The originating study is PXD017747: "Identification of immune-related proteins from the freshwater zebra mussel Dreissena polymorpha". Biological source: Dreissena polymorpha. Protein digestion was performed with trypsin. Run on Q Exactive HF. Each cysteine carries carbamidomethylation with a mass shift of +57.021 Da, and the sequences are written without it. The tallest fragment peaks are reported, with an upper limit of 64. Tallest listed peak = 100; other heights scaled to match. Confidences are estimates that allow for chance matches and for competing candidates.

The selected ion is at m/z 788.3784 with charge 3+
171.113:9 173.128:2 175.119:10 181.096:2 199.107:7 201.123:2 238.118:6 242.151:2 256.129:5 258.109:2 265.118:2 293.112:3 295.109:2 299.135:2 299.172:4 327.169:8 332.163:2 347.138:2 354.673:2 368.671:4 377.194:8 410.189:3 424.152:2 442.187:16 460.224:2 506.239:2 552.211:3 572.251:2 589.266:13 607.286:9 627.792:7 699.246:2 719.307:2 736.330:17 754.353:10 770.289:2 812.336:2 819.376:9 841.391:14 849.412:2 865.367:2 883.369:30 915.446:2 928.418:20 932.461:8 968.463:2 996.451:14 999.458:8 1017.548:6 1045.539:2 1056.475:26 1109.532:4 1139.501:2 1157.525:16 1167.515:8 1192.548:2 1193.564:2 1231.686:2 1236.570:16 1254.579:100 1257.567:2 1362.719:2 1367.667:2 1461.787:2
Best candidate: LAM[+15.9949]QEFM[+15.9949]ILPTGASSFTEAMR
P(correct): 0.99
Elemental formula: C102H163N25O33S3 | Calculated monoisotopic mass: 2362.1007 Da | Explained intensity: 80% | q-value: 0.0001 | From protein: Enolase (DPMN_159151, A0A9D4IQG2) | Precursor neutral mass: 2362.113 Da
Assigned peaks: 175.12 = y1, 377.19 = y3, 506.24 = y4, 607.29 = y5, 754.35 = y6, 841.39 = y7, 928.42 = y8, 999.46 = y9, 1056.48 = y10, 1157.53 = y11, 1254.58 = y12, 627.79 = y12^2, 1367.67 = y13, 332.16 = b3, 460.22 = b4, 589.27 = b5, 736.33 = b6, 883.37 = b7, 996.45 = b8, 1109.53 = b9, 368.67 = y6-H2O^2, 1139.50 = y11-H2O, 1236.57 = y12-H2O, 719.31 = b6-NH3, 865.37 = b7-H2O, 1045.54 = b9-CH4SO, 968.46 = a8, 171.11 = int(PT-CO), 181.10 = int(PT-H2O), 199.11 = int(PT), 238.12 = int(PTG-H2O), 256.13 = int(PTG), 258.11 = int(QE), 295.11 = int(FM[+15.9949]), 347.14 = int(AM[+15.9949]Q), 424.15 = int(EFM[+15.9949]), 552.21 = int(M[+15.9949]QEF)